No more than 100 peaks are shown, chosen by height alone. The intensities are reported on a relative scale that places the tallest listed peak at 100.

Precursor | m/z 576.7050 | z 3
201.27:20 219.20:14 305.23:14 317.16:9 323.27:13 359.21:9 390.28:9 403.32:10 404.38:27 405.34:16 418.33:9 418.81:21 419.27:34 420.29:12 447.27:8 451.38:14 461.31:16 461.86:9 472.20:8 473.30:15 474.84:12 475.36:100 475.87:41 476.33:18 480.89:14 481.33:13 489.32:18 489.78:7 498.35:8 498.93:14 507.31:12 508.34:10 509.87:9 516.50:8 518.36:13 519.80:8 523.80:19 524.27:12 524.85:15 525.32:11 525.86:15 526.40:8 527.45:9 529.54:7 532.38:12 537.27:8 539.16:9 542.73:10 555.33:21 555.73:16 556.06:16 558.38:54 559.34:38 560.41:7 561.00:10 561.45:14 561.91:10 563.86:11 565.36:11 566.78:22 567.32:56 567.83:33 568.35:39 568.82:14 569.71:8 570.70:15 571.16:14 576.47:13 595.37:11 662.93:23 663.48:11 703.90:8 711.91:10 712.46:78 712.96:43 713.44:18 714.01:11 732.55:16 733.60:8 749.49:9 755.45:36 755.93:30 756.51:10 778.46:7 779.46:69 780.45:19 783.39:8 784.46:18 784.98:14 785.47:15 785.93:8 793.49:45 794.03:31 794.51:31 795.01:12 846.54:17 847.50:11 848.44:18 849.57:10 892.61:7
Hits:
1. (+304.21)-VK(+304.21)LPSGSK(+304.21) (95%)
Calculated mass: 1727.1073 Da | Precursor error: -8.2 ppm | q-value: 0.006 | Observed mass: 1727.093 Da
Peak identities:
y1 451.38
y3 595.37
y5 779.46
y5^2 390.28
y6 892.61
y7^2 662.93
b1 404.38
b2^2 419.27
b3^2 475.36
b5^2 567.32
y5 iso1 780.45

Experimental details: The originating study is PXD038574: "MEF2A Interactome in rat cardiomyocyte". Sample species: Rattus norvegicus. The sample: strain: Sprague Dawley; material: primary neonatal cardiomyocytes; treatment: anti-Flag immunoprecipitation; medium: DMEM/F12 with 10% fetal bovine serum; mixed conditions: 3 Flag-MEF2A transfected and 3 non-transfected control IPs. Protease used: trypsin. Peptides were fragmented with CID and the spectra were recorded on Orbitrap Fusion. MS2 resolution: low (0.5 m/z tolerance).